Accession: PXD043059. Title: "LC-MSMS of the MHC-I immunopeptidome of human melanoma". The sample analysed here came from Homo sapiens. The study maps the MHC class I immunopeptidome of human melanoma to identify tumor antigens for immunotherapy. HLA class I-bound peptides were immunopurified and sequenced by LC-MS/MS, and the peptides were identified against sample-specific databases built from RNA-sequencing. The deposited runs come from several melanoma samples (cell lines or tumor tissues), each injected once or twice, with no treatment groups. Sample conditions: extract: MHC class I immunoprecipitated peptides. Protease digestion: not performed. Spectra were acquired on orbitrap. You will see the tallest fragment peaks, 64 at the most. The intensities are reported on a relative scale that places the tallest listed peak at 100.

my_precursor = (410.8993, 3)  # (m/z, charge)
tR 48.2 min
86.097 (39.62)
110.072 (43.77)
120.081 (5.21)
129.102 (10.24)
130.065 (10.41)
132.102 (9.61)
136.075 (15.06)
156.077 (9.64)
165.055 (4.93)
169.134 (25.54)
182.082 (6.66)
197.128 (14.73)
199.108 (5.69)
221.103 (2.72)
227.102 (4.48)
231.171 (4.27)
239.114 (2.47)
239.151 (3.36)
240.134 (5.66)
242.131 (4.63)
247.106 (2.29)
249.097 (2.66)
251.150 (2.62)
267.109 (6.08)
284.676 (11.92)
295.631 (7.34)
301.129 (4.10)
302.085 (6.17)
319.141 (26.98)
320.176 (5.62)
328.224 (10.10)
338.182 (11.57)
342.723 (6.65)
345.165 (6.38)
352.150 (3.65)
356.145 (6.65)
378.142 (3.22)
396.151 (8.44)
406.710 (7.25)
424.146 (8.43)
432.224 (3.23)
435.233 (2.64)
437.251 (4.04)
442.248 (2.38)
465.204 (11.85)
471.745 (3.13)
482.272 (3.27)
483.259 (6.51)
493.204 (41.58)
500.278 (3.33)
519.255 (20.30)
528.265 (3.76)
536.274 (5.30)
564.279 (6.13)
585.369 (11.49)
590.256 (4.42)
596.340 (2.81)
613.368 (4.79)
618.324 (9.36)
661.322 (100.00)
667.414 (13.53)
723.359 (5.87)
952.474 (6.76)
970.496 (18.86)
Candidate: KQKDIVSIHY (very strong, 99%)
Modified residues: none
Monoisotopic mass: 1229.6768 Da
Explained intensity: 35%
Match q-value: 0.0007
Residues the ladder does not order: K1-D4
Peak identities: 86.097 = immonium L/I, 110.072 = immonium H, 120.081 = b(2)-18^2, 136.075 = immonium Y, 182.082 = y(1), 239.151 = b(2)-18, 240.134 = b(2)-17, 242.131 = b(4)-17^2, 301.129 = y(2)-18, 319.141 = y(2), 338.182 = internal SIH, 432.224 = y(3), 437.251 = internal VSIH, 482.272 = b(4)-18, 483.259 = b(4)-17, 500.278 = b(4), 519.255 = y(4), 585.369 = a(5), 596.340 = b(5)-17, 613.368 = b(5), 618.324 = y(5)